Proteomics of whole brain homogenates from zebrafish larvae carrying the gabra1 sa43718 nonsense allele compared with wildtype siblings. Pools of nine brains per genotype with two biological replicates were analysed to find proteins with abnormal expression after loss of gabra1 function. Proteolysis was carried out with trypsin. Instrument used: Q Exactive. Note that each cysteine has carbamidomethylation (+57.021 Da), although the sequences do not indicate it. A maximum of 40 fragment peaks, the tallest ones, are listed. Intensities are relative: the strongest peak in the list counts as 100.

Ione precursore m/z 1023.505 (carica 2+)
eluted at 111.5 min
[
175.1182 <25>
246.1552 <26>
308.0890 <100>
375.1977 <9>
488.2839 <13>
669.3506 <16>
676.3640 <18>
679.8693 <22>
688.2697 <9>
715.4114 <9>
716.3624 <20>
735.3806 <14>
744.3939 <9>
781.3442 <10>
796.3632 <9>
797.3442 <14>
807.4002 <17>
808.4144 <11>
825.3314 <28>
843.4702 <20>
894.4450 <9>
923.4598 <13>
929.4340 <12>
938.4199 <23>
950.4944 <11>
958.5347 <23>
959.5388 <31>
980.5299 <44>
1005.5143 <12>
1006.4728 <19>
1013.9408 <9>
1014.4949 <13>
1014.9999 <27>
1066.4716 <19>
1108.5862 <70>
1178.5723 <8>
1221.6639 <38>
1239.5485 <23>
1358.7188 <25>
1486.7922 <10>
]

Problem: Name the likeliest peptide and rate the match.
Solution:
* AETEEQHIQHQNILEAR, probability 0.99

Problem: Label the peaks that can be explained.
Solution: 175.1182 y1 | 246.1552 y2 | 375.1977 y3 | 488.2839 y4 | 715.4114 y6 | 843.4702 y7 | 980.5299 y8 | 1108.5862 y9 | 1221.6639 y10 | 1358.7188 y11 | 679.8693 y11²⁺ | 1486.7922 y12 | 808.4144 y13²⁺ | 923.4598 y15²⁺ | 688.2697 b6 | 825.3314 b7 | 938.4199 b8 | 1066.4716 b9 | 735.3806 y12-NH3²⁺ | 797.3442 a7 | 1014.4949 prec-H2O²⁺ | 1014.9999 prec-NH3²⁺

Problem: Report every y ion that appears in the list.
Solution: y1, y2, y3, y4, y6, y7, y8, y9, y10, y11, y12, y13 and y15.

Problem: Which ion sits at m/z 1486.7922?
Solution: That peak, m/z 1486.7922, is y12: the last 12 residues (QHIQHQNILEAR), charge 1+.

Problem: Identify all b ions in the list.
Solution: b6, b7, b8 and b9.

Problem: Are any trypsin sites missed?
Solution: Missed sites: 0.